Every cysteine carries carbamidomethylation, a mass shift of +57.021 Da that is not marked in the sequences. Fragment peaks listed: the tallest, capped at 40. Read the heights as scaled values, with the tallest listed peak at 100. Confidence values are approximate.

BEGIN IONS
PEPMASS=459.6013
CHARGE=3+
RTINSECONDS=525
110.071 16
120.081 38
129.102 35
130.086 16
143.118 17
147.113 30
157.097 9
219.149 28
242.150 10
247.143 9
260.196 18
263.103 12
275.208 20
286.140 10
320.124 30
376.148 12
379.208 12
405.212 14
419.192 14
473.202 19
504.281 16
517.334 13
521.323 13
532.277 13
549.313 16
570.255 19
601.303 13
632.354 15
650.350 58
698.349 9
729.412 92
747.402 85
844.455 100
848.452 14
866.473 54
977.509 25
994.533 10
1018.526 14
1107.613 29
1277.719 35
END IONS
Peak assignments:
m/z 147.11: y1 +K
m/z 260.20: y2 +L
m/z 517.33: y5 +GTV
m/z 632.35: y6 +D
m/z 729.41: y7 +P
m/z 866.47: y8 +H
m/z 994.53: y9 +Q
m/z 1107.61: y10 +L
m/z 1277.72: y12 +GI
m/z 157.10: b2 +VG
m/z 1018.53: b10
m/z 130.09: y1-NH3
m/z 977.51: y9-NH3
m/z 129.10: a2
m/z 242.15: int LQ
m/z 379.21: int LQH
m/z 110.07: immonium H
Top hit: VGILQHPDGTVLK, 0.99
Elemental formula: C62H105N17O18 | Error: -0.2 ppm | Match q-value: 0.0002 | Stretches of unproven order: G9-T10

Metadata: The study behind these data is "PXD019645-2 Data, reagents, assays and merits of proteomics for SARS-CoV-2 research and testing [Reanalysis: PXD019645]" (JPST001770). Proteins were proteolysed with trypsin. Mass spectrometer: Orbitrap Fusion Lumos.